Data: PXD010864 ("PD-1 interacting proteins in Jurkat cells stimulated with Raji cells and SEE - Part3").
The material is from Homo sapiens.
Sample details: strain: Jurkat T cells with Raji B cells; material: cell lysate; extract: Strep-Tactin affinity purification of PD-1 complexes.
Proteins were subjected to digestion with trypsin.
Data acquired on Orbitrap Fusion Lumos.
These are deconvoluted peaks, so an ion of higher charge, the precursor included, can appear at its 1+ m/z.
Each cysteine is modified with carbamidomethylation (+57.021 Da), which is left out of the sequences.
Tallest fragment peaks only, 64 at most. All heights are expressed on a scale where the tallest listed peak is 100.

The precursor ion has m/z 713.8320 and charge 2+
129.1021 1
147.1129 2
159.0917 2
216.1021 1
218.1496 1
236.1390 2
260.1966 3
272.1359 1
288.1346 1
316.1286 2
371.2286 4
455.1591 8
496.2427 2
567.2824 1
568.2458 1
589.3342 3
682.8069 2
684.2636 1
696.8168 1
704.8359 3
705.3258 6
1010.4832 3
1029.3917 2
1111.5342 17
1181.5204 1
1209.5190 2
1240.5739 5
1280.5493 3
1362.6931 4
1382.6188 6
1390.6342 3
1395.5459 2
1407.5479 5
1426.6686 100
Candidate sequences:
1. WETGEVQAQSAAK plus a sodium ion in place of a proton (+21.982 Da), site not determined	tentative
Measured neutral mass: 1425.649 Da
Identified fragments:
129.1021: y(1)-H2O
147.1129: y(1)
159.0917: Imm-W
218.1496: y(2)
288.1346: a(2)
316.1286: b(2)
1010.4832: y(10)
1111.5342: y(11)
1181.5204: a(11)
1209.5190: b(11)
1240.5739: y(12)
1280.5493: b(12)